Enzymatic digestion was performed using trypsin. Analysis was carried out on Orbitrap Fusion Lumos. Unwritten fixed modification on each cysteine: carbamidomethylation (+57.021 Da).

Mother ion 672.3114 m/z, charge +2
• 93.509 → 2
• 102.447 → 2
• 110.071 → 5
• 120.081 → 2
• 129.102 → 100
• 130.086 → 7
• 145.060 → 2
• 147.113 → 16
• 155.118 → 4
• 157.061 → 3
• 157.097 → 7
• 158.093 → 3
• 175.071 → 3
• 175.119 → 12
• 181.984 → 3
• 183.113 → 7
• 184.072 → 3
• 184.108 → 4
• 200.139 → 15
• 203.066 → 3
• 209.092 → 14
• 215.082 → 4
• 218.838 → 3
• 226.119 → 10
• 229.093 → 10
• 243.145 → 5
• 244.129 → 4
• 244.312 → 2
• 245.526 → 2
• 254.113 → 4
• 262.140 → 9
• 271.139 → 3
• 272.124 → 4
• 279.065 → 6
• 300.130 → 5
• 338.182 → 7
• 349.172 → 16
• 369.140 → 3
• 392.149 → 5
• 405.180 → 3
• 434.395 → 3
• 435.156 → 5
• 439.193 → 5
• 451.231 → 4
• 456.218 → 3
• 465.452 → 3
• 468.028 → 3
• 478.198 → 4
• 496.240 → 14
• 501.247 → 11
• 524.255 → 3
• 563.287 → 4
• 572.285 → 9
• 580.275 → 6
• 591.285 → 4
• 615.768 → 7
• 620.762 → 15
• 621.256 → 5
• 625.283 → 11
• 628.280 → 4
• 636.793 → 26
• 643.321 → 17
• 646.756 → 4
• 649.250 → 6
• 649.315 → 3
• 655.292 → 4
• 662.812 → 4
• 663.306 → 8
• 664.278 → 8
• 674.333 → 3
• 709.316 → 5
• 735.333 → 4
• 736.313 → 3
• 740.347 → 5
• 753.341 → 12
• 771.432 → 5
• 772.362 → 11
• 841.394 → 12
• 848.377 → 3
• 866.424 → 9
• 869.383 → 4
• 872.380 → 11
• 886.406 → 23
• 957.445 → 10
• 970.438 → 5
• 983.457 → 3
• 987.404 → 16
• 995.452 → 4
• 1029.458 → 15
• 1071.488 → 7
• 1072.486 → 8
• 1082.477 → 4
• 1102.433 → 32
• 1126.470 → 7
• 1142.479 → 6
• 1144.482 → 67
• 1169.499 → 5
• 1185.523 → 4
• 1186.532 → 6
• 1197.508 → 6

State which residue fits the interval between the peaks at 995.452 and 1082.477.
The gap is 87.025, which matches serine (S), residue mass 87.032.

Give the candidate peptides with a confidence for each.
AKDM(+31.99)LQEFSDK
Probability correct: 90%

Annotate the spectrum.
{"immonium F": 120.081, "y1-H2O": 129.102, "y1-NH3": 130.086, "y1": 147.113, "b2-NH3": 183.113, "b2": 200.139, "y2-H2O": 244.129, "y2": 262.140, "y3": 349.172, "DM(+31.99)L internal": 392.149, "M(+31.99)LQ internal": 405.180, "b4": 478.198, "y4": 496.240, "a5": 563.287, "b5": 591.285, "y5": 625.283, "y10-NH3²⁺": 628.280, "y10²⁺": 636.793, "p-H2O²⁺": 663.306, "y6-H2O": 735.333, "y6-NH3": 736.313, "y6": 753.341, "b7": 848.377, "y7": 866.424, "b8": 995.452, "y8": 1029.458, "b9": 1082.477, "y9-H2O": 1126.470, "y9": 1144.482, "b10": 1197.508}

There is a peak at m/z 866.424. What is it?
m/z 866.424 = y7; the last 7 residues (LQEFSDK), charge 1+.

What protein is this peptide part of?
Dipeptidase (CTM59_06910, A0A2M8TPD2), residues 436 to 446; number of other genes with the same peptide: 9.

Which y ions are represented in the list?
y1, y2, y3, y4, y5, y6, y7, y8, y9 and y10.

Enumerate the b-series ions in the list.
b2, b4, b5, b7, b8, b9 and b10.